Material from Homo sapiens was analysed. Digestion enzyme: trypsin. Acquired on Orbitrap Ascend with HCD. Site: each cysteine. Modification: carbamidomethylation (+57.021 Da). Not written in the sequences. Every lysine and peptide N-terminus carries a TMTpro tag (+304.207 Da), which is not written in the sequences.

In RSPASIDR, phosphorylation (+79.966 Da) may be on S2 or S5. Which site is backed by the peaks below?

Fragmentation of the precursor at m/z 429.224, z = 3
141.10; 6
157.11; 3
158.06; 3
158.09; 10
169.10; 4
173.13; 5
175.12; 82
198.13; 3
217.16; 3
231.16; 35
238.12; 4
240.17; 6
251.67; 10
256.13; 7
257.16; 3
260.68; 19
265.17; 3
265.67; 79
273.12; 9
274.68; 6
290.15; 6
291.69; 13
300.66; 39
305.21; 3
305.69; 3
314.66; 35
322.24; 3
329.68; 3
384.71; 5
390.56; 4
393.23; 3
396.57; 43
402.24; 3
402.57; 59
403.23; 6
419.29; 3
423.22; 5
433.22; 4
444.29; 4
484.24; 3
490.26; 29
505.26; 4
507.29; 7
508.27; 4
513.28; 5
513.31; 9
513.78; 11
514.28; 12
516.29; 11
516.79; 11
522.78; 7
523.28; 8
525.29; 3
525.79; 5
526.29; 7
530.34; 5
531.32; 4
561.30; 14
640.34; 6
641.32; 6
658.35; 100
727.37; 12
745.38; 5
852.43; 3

So it is S2: RS(ph)PASIDR. A modification at S2 accounts for b2++ at 314.66, y4 at 490.26 and y6 at 658.35, whereas one at S5 does not.

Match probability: 99%
Matched peaks:
175.12 y1
290.15 y2
403.23 y3
490.26 y4
561.30 y5
658.35 y6
329.68 y6++
231.16 b1++
314.66 b2++
157.11 y1-H2O
158.09 y1-NH3
273.12 y2-NH3
640.34 y6-H2O
641.32 y6-NH3
727.37 y7-H3PO4
530.34 b2-H3PO4
265.67 b2-H3PO4++
393.23 b5-H3PO4++
433.22 b5-H2O++
507.29 b7-H3PO4++
396.57 prec-H3PO4+++
423.22 prec-H2O+++
141.10 internal PA-CO
169.10 internal PA
238.12 internal PAS-H2O
256.13 internal PAS
484.24 internal PASID
305.21 whole tag